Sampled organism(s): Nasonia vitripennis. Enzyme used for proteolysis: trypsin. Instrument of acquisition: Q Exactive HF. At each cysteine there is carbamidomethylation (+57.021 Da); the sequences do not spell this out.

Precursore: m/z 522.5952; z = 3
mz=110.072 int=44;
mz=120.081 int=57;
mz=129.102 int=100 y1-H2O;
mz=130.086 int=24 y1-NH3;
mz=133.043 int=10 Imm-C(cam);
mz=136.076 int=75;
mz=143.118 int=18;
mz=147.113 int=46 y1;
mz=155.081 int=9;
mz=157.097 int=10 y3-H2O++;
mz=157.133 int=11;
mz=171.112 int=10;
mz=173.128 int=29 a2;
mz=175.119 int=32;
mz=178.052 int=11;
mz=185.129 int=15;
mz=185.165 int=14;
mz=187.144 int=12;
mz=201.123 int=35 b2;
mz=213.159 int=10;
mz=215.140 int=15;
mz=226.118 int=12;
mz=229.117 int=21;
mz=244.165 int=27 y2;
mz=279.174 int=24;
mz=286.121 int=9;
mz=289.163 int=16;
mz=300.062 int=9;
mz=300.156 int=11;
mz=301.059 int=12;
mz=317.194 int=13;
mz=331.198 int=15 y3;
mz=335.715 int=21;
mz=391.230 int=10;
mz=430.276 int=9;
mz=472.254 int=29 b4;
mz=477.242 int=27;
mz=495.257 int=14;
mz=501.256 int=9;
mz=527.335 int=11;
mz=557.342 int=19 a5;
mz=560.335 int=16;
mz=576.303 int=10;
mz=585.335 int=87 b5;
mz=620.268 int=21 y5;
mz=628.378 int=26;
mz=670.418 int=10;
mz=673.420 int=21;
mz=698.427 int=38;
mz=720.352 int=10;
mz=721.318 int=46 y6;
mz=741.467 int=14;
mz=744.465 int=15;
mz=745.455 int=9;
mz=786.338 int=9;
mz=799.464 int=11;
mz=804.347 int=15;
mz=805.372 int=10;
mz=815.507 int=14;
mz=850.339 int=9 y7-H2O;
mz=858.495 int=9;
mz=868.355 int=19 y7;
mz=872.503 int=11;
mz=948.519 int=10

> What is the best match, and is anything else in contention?
SIRDIIM(+15.99)TCESPK, high